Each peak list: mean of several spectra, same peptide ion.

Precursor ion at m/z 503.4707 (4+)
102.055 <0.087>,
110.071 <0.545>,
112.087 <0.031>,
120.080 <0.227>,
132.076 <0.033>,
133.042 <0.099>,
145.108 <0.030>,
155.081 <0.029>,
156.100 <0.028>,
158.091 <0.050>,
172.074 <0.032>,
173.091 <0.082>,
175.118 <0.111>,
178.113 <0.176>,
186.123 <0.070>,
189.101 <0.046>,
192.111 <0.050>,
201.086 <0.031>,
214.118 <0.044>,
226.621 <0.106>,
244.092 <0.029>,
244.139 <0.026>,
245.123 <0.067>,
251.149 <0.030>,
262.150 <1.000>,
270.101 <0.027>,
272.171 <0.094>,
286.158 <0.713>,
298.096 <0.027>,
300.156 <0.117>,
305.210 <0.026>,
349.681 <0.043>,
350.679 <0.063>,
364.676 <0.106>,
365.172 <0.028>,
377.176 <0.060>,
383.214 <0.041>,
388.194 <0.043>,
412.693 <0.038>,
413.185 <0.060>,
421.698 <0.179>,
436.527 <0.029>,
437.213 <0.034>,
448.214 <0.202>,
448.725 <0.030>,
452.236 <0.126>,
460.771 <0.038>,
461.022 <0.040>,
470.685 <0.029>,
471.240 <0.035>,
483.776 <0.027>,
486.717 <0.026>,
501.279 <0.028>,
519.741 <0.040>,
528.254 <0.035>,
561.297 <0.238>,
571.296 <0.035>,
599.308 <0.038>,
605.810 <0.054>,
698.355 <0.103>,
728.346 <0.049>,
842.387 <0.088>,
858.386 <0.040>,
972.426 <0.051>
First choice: [iTRAQ4plex]-THS[Phospho]FENVNC[Carbamidomethyl]HLADSR (prob. 95%)
Modifications: an iTRAQ 4-plex tag on the N-terminus, phosphorylation on S3 and carbamidomethylation on C9 | Monoisotopic mass: 2009.8537 Da | Backbone bonds with an ion: 10 of 14 | Source protein: DENN domain-containing protein 4C (Dennd4c, A6H8H2) | Protein positions: 1094-1108 | Taxon: Mus musculus | Residues whose order the peaks leave open: T1-H2, S3-N6
Assigned peaks:
102.06 Imm-E
110.07 Imm-H
112.09 Imm-R-NH3
120.08 Imm-F
133.04 Imm-C(cam)
145.11 whole tag
158.09 y(1)-NH3
175.12 y(1)
186.12 internal NV-CO
192.11 b(2)²⁺
214.12 internal NV
226.62 b(3)-H3PO4²⁺
244.09 internal EN
244.14 y(2)-H2O
245.12 y(2)-NH3
251.15 internal HL
262.15 y(2)
270.10 internal C[Carbamidomethyl]H-CO
298.10 internal C[Carbamidomethyl]H
300.16 b(4)-H3PO4²⁺
349.68 y(6)²⁺
364.68 b(5)-H3PO4²⁺
365.17 b(5)-H3PO4²⁺ 13C
377.18 y(3)
383.21 b(2)
421.70 b(6)-H3PO4²⁺
437.21 internal HLAD
448.21 y(4)
452.24 b(3)-H3PO4
470.69 b(6)²⁺
486.72 y(8)²⁺
528.25 b(8)-H3PO4²⁺
561.30 y(5)
599.31 b(4)-H3PO4
698.36 y(6)
728.35 b(5)-H3PO4
842.39 b(6)-H3PO4
858.39 y(7)
972.43 y(8)

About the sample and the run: Taxon: Mus musculus. The spectra were recorded with HCD fragmentation.